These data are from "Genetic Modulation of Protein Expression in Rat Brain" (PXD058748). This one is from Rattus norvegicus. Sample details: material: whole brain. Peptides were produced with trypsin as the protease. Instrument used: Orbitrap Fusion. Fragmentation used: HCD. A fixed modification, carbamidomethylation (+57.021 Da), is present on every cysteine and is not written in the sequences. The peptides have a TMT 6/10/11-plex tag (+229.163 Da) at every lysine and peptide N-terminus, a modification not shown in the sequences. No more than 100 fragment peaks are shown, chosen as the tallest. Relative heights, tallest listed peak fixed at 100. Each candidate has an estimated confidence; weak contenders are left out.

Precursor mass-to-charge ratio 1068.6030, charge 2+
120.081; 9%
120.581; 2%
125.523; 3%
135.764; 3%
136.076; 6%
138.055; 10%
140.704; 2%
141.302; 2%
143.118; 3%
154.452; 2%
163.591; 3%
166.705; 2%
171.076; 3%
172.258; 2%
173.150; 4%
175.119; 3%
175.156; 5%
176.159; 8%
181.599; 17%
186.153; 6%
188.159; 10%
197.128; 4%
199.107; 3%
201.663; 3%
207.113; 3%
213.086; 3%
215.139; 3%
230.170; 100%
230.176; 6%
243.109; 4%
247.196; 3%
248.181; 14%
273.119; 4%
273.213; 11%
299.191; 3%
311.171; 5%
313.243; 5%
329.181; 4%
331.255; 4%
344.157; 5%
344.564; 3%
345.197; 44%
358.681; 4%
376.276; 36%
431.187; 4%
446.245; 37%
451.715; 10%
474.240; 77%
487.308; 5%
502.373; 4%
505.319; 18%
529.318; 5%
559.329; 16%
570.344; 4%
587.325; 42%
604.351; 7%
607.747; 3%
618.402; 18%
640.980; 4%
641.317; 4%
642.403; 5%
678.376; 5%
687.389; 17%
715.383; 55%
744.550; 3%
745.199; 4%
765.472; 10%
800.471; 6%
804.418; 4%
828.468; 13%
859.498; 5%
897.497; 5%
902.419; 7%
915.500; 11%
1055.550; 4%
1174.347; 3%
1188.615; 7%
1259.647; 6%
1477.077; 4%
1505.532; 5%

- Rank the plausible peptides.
  DEIQISTGNALFIEK
Certainty: 99%

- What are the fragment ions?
  120.08 [imm(F)]; 230.17 [cleaved tag]; 243.11 [int GNA]; 273.12 [int TGN]; 311.17 [int QIS-H2O]; 329.18 [int QIS]; 344.16 [int TGNA]; 345.20 [b1]; 376.28 [y1]; 446.25 [a2]; 474.24 [b2]; 487.31 [y2-H2O]; 505.32 [y2]; 559.33 [a3]; 587.33 [b3]; 618.40 [y3]; 687.39 [a4]; 715.38 [b4]; 765.47 [y4]; 800.47 [a5]; 828.47 [b5]; 897.50 [b6-H2O]; 915.50 [b6]; 1055.55 [b8-H2O]

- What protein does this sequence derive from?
  Serine protease inhibitor A3N (Serpina3n, P09006), residues 129 to 143 (not unique: other genes encoding it, 2).

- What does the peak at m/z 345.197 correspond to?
  m/z 345.197 is identified as b1, representing the first residue (D), charge 1+.